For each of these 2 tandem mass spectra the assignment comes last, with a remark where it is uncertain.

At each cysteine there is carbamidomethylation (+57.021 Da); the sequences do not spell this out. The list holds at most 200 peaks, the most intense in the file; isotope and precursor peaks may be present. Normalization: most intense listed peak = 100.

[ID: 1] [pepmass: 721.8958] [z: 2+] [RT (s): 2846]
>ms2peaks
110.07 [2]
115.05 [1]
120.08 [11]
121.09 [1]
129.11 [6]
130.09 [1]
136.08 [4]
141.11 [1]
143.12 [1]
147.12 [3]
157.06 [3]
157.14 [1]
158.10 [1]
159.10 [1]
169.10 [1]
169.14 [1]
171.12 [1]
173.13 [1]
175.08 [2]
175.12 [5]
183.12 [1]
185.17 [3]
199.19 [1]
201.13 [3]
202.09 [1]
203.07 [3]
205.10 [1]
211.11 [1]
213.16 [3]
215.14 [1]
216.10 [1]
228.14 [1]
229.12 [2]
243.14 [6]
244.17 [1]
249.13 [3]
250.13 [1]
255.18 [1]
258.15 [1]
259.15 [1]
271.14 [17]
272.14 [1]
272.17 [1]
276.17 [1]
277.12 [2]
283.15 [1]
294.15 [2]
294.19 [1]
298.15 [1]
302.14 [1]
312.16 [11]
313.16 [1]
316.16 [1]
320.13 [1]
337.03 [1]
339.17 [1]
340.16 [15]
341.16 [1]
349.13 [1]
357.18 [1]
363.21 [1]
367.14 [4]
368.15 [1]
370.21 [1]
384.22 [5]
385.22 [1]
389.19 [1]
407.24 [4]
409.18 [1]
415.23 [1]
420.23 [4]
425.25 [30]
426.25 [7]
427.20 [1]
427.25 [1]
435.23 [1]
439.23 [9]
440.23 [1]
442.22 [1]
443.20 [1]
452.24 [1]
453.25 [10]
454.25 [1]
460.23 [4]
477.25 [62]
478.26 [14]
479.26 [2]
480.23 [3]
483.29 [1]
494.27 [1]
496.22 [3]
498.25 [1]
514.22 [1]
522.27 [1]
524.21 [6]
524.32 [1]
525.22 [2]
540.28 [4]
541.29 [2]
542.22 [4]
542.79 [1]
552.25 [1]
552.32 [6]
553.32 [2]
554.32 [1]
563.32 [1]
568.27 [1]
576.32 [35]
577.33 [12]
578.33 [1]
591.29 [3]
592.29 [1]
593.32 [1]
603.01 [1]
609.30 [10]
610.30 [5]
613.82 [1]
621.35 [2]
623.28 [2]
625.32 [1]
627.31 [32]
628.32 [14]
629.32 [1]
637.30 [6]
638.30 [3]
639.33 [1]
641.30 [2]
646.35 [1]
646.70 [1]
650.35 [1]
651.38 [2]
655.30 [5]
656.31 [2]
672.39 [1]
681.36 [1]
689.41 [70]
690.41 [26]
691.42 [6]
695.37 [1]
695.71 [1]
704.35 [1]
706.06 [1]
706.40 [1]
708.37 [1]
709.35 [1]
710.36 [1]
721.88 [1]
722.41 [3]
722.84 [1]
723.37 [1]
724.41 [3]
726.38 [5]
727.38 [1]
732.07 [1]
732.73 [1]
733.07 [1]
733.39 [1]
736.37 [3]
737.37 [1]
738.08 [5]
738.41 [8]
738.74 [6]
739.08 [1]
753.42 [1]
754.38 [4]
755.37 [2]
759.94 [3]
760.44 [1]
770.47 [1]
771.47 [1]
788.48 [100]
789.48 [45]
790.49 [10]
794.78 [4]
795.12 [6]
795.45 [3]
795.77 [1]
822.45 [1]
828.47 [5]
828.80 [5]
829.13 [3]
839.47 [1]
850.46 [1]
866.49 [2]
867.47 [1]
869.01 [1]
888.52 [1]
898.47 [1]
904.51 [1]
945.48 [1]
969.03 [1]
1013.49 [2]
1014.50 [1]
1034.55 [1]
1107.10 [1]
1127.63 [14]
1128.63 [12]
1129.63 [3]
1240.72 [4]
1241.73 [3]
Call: [Carbamyl]-QIQEIVLVGGSTR, probability 45%; alternatively HRDYKSAVIPEK, probability 5%
Different peptides fit this precursor.
Annotated peaks (best match): y(4) 420.23, y(2) 276.17, b(7)-NH3 850.46

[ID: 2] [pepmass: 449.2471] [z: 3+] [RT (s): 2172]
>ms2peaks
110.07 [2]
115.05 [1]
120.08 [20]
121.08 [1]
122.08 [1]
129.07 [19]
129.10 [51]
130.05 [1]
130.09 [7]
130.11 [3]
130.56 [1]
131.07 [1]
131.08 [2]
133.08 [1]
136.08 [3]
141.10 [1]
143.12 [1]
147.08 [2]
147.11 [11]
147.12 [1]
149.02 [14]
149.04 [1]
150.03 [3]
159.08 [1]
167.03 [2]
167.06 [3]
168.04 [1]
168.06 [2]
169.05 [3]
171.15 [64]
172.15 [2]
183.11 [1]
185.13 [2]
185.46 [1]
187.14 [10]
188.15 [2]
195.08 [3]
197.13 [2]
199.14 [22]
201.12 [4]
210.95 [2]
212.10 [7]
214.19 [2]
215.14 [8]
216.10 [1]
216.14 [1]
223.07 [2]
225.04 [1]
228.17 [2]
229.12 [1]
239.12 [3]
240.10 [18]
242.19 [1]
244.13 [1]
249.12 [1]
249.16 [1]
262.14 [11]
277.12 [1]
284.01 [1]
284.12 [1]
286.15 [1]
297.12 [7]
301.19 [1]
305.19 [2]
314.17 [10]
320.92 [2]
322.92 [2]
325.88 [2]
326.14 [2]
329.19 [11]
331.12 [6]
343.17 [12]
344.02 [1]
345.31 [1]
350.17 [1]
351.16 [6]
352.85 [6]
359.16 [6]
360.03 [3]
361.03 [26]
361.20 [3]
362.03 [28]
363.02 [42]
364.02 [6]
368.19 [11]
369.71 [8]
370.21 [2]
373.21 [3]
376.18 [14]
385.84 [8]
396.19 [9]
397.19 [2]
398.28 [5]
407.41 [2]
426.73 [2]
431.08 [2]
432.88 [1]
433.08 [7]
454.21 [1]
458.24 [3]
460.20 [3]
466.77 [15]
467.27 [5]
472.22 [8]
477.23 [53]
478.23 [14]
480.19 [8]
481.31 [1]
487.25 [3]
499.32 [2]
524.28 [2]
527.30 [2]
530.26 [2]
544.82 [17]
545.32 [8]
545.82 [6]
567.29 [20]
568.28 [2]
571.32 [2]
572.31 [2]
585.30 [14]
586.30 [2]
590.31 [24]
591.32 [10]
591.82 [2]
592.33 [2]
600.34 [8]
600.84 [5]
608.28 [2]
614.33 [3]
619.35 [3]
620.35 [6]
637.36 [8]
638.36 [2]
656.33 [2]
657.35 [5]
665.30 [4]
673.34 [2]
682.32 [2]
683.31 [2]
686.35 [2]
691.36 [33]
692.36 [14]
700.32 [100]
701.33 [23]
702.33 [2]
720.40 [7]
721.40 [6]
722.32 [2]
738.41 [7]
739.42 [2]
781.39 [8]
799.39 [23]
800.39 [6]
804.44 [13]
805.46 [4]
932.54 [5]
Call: [Acetyl]-KENKITITNDK, probability 75%; alternatively K[Acetyl]ENKITITNDK, probability 20%
Localization is not certain.
Annotated peaks (best match): y(4) 477.23, y(1)-H2O 129.10, y(6) 691.36, y(5) 590.31, y(8)^2 466.77, y(4) M+1 478.23, y(6) M+1 692.36, y(3) 376.18, y(7) 804.44, y(2) 262.14, y(1) 147.11, y(5) M+1 591.32, b(3)-H2O 396.19, b(6)-H2O^2 369.71, b(5)-H2O 637.36, y(1)-NH3 130.09, b(6)-H2O 738.41, y(3)-NH3 359.16, int TND 331.12, y(8)^2 M+1 467.27, y(8) 932.54, y(1)-H2O M+1 130.11, y(4)-NH3 460.20, y(4)^2 239.12, b(6)-H2O M+1 739.42, b(5)-H2O M+1 638.36, b(6)-H2O^2 M+1 370.21, b(3)-H2O M+1 397.19, b(4)-H2O 524.28, a(1) 143.12, y(2)-H2O 244.13

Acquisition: The sample analysed here came from Homo sapiens. The experiment used HCD for fragmentation.